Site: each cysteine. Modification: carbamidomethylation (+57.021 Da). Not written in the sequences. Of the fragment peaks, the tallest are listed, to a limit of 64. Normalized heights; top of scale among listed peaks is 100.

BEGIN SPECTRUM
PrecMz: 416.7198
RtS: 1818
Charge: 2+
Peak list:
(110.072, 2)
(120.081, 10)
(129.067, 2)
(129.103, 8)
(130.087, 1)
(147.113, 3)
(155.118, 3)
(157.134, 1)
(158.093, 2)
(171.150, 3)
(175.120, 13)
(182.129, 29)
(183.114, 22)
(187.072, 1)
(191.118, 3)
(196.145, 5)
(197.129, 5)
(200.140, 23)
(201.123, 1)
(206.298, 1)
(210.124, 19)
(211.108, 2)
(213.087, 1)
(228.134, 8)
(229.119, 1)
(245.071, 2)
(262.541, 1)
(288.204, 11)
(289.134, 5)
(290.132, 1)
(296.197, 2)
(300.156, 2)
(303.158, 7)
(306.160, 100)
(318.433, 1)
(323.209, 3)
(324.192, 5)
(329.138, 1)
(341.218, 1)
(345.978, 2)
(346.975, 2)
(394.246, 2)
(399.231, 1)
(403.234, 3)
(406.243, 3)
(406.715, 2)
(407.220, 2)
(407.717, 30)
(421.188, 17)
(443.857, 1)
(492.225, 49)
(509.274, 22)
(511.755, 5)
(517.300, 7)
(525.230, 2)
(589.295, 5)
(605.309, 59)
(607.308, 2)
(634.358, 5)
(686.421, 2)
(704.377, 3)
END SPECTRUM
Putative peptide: QVIADMR
How sure: fairly confident, 90%
Other contenders: QVLADMR [doubtful, 10%]
PTMs: none | Molecular formula: C34H61N11O11S | Precursor error: -2.7 ppm | Backbone bonds with an ion: 6 of 6 | Neutral mass: 831.425 Da | Residues the ladder does not order: none
Ions assigned for the first candidate:
- y2, 306.16
- y5, 605.31
- y4, 492.23
- p-H2O++, 407.72
- a2, 200.14
- b5-H2O, 509.27
- b2-H2O, 210.12
- y3, 421.19
- y1, 175.12
- b2, 228.13
- y5++, 303.16
- y2-NH3, 289.13
- b3-NH3, 324.19
- b3-H2O, 323.21
- y6, 704.38
- int(IAD), 300.16
- b2-NH3, 211.11
- y1-NH3, 158.09
- b4-H2O, 394.25
- int(AD), 187.07
- b3, 341.22

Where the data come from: The sample derives from Homo sapiens. The protease used was trypsin. Precursor fragmentation: HCD.